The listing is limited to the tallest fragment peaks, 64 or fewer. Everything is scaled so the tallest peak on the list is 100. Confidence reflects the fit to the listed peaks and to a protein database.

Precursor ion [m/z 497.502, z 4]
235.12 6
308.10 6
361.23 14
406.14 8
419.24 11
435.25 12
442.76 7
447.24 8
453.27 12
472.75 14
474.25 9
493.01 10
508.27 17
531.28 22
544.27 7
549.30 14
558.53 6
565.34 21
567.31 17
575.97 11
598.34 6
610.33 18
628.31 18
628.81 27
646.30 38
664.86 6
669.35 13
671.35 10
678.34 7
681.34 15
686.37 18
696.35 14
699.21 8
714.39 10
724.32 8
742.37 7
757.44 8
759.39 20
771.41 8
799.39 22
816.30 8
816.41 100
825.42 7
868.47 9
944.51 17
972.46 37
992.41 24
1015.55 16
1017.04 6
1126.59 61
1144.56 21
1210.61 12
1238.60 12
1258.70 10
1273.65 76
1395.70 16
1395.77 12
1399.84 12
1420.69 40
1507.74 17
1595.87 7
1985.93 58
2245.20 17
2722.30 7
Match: HKITSFEEAKGLDRINE - 99%
Elemental formula: C86H139N25O29
Cleavages seen: 11 of 16
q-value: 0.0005
From protein: Protein phosphatase 3 catalytic subunit alpha (Ppp3ca, P63329)
Position in protein: 465-481
Species: Rattus norvegicus
Precursor neutral mass: 1985.979 Da
What each peak is: y7 816.41 | y11 1273.65 | y10-H2O 1126.59 | y12 1420.69 | y5 646.30 | b8 972.46 | y11-NH3++ 628.81 | y4 531.28 | y7-NH3 799.39 | y10 1144.56 | y6 759.39 | y5-H2O 628.31 | y13 1507.74 | y8 944.51 | b5 567.31 | y9++ 508.27 | y9 1015.55 | y8++ 472.75 | b3-H2O 361.23 | b5-H2O 549.30 | b6-H2O 696.35 | b11-H2O 1210.61 | b15+++ 575.97 | b12++ 671.35 | p-H2O++++ 493.01 | b6 714.39 | y12+++ 474.25 | y6-NH3 742.37 | b7-H2O 825.42

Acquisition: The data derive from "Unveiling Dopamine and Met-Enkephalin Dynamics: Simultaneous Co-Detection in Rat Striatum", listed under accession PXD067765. Taxon: Rattus norvegicus. Conditions of this sample: material: striatal slice releasate; extract: C18 microbead capture. These are peptides measured without any protease digest. The measurements were made on timsTOF Pro 2.